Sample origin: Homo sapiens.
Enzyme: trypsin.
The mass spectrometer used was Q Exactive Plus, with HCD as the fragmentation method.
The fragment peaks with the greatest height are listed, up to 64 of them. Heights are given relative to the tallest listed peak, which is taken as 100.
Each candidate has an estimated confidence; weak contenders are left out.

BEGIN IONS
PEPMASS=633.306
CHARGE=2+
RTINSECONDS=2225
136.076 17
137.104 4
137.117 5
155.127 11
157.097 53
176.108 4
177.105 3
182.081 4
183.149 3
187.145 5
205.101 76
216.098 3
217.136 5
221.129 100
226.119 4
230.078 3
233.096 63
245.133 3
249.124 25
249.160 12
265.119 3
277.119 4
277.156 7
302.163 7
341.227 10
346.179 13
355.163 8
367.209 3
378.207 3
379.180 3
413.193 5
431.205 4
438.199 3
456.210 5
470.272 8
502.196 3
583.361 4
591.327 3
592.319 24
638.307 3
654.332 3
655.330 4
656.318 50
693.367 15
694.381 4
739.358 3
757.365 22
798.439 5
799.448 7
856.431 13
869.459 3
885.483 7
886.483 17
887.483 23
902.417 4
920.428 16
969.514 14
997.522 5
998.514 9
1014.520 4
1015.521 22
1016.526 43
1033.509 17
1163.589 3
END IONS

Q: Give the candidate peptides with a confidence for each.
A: TMLYTPQEM(ox)K(+8) [near certain]

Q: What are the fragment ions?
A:
y1: 155.127
y2: 302.163
y3: 431.205
y5: 656.318
y6: 757.365
y7: 920.428
y8: 1033.509
b2: 233.096
b3: 346.179
y1-H2O: 137.117
y3-CH4SO: 367.209
y3-H2O: 413.193
y5-CH4SO: 592.319
y5-H2O: 638.307
y6-CH4SO: 693.367
y6-H2O: 739.358
y7-CH4SO: 856.431
y7-H2O: 902.417
y8-CH4SO: 969.514
a2: 205.101
int. ML-CO: 217.136
int. PQ: 226.119
int. ML: 245.133
int. LY-CO: 249.160
int. YT: 265.119
int. LY: 277.156
int. PQE: 355.163
int. TPQE: 456.210
int. PQEM(ox): 502.196
immonium Y: 136.076

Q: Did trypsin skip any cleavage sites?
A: Count: 0.

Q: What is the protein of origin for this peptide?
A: RuvB-like 1 (RUVBL1, Q9Y265), residues 363 to 372.

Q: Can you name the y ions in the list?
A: y1, y2, y3, y5, y6, y7 and y8.

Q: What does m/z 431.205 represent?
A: For m/z 431.205, the assignment is y3: the last 3 residues (EMK), charge 1+.